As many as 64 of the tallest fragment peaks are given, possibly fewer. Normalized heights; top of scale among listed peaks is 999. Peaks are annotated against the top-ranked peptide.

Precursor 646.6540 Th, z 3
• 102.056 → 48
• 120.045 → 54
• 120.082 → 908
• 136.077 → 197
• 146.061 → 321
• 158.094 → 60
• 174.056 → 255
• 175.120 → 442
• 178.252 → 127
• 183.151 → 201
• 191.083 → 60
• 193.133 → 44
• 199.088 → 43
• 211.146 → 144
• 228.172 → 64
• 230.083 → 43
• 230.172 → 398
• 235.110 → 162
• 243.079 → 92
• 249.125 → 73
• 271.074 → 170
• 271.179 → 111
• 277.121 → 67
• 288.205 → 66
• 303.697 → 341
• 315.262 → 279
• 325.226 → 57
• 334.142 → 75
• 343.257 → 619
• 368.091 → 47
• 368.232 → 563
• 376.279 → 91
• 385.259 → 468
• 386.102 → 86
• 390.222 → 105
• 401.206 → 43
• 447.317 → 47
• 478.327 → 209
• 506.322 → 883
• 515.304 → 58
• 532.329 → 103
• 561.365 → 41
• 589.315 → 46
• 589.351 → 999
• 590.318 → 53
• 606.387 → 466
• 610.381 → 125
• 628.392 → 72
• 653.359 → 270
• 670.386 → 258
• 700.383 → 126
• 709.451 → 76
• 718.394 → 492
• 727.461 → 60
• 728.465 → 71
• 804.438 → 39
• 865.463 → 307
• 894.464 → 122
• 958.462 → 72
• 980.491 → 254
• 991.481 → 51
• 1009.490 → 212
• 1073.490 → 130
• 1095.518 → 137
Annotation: 175.120: y1 +R, 288.205: y2 +L, 385.259: y3 +P, 193.133: y3^2+, 532.329: y4 +F, 589.351: y5 +G, 718.394: y6 +E, 865.463: y7 +F, 980.491: y8 +D, 1095.518: y9 +D, 343.257: b1 +[+229.1629]-I, 506.322: b2 +Y, 653.359: b3 +M[+15.9949], 958.462: b5 +W[+3.9949]D, 1073.490: b6 +D, 158.094: y1-NH3, 271.179: y2-NH3, 368.232: y3-NH3, 515.304: y4-NH3, 700.383: y6-H2O, 894.464: b5-CH4SO, 1009.490: b6-CH4SO, 315.262: a1, 478.327: a2, 183.151: internal-PL-CO, 211.146: internal-PL, 249.125: internal-FE-CO, 277.121: internal-FE, 334.142: internal-FEG, 102.056: immonium E, 120.082: immonium F, 136.077: immonium Y, 230.172: tag ion
Proposed peptide: [+229.1629]-IYM[+15.9949]W[+3.9949]DDFEGFPLR [high]
Mods: a TMT 6/10/11-plex tag on the N-terminus, oxidation on M3 and oxidation to kynurenine on W4; Theoretical neutral mass: 1936.9232 Da; Error: +8.7 ppm; Protein's organism: Desulfitobacterium hafniense; Neutral mass: 1936.940 Da; Order not fixed by the main ion series: none

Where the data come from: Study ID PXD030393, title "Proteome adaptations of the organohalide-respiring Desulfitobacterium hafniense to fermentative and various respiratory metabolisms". The sample is from Desulfitobacterium hafniense DCB-2. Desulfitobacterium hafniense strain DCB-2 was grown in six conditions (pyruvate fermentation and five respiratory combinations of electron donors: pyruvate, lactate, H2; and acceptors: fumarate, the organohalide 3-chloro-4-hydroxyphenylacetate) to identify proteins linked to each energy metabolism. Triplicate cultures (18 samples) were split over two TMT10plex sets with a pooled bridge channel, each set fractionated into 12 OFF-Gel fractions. Recorded for this sample: strain: DCB-2; material: cells; extract: OFF-Gel peptide fraction; fraction: 01. Digestion was done with trypsin. Acquired on Orbitrap Fusion Lumos with HCD.